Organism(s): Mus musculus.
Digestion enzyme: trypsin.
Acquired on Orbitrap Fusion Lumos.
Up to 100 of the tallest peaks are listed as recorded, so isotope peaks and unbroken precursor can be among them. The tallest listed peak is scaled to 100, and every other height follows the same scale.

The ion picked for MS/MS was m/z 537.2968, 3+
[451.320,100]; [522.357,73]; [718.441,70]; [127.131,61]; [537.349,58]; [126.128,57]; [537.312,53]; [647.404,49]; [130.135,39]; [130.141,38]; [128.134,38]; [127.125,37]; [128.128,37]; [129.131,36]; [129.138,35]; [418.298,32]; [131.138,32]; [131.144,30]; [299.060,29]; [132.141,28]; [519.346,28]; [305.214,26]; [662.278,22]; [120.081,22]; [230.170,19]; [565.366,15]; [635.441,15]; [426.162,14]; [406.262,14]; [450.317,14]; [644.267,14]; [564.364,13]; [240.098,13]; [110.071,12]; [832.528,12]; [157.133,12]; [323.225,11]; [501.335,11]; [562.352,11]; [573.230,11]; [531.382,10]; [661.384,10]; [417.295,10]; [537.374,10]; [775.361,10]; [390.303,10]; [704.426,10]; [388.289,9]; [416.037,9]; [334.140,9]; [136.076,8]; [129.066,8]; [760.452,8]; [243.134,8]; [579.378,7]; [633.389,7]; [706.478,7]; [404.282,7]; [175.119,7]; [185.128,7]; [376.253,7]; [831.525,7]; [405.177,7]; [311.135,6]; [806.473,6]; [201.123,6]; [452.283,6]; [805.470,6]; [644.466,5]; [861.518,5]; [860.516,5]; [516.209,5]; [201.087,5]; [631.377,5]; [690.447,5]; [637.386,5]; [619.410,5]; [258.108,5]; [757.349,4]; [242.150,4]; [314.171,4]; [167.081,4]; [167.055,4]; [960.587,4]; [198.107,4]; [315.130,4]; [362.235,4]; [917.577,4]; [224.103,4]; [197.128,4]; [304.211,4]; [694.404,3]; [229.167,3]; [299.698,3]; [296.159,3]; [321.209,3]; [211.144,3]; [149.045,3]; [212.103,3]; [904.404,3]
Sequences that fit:
* EQADFAIEALAK(tmtpro) (90%)
* EQADFALEALAK(tmtpro) (10%)
Modified residues: a TMTpro tag on K12 | Formula: C66[13C]7H117N15[15N]2O23 | Monoisotopic mass: 1608.8684 Da | Error: +0.1 ppm | Bonds covered: 7 of 11 | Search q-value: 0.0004 | Measured neutral mass: 1608.869 Da | Order taken from the database: E1-Q2, A3-A6
Interpreted peaks, taking the likeliest candidate: y1 at 451.320, y2 at 522.357, y3 at 635.441, y4 at 706.478, b2 at 258.108, b6 at 662.278, b7 at 775.361, b8 at 904.404, b2-H2O at 240.098, b3-H2O at 311.135, b4-H2O at 426.162, b5-H2O at 573.230, b6-H2O at 644.267, b7-H2O at 757.349, internal AIE-H2O at 296.159, internal AIE at 314.171, internal QAD at 315.130, internal ADF at 334.140, internal ADFA at 405.177, immonium F at 120.081, whole tag at 305.214, tag reporter at 126.128, tag reporter at 127.125, tag reporter at 127.131, tag reporter at 128.128, tag reporter at 128.134, tag reporter at 129.131, tag reporter at 129.138, tag reporter at 130.135, tag reporter at 130.141, tag reporter at 131.138, tag reporter at 131.144, tag reporter at 132.141